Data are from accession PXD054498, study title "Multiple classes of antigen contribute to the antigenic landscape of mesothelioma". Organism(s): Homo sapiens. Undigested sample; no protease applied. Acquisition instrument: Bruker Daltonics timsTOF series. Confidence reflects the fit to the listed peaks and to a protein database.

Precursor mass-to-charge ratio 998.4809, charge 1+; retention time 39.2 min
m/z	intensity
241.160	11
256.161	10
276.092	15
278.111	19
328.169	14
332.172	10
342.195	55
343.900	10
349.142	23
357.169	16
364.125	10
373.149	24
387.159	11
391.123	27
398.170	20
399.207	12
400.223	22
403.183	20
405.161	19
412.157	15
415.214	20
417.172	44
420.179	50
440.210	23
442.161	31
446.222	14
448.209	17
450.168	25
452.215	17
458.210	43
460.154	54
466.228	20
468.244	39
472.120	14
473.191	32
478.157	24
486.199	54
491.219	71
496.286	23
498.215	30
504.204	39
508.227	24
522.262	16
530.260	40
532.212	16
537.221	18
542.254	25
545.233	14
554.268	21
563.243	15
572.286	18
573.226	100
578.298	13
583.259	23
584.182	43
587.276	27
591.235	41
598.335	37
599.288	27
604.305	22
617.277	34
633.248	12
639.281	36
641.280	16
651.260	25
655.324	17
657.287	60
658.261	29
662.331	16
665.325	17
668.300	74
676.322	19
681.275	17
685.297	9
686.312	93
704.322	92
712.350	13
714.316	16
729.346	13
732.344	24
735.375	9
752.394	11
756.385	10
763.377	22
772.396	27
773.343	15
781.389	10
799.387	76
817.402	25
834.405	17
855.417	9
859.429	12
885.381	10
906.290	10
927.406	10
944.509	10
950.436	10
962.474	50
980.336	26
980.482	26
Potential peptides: {"LIDMGSSLY": 0.99}
Mods: none; Molecular formula: C44H71N9O15S; Monoisotopic mass: 997.4790 Da; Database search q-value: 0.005; Protein: Lysine-specific demethylase 5A (KDM5A, P29375); Organism: Homo sapiens; Observed mass: 997.474 Da; Residues whose order the peaks leave open: I2-D3, M4-G5
Annotated peaks:
m/z 342.20: b3
m/z 391.12: DMGS internal
m/z 417.17: IDMG internal
m/z 508.23: y5-18
m/z 530.26: b5
m/z 599.29: b6-18
m/z 617.28: b6
m/z 639.28: y6-18
m/z 657.29: y6
m/z 676.32: a7
m/z 686.31: b7-18
m/z 704.32: b7
m/z 799.39: b8-18
m/z 817.40: b8
m/z 885.38: y8
m/z 980.48: precursor-18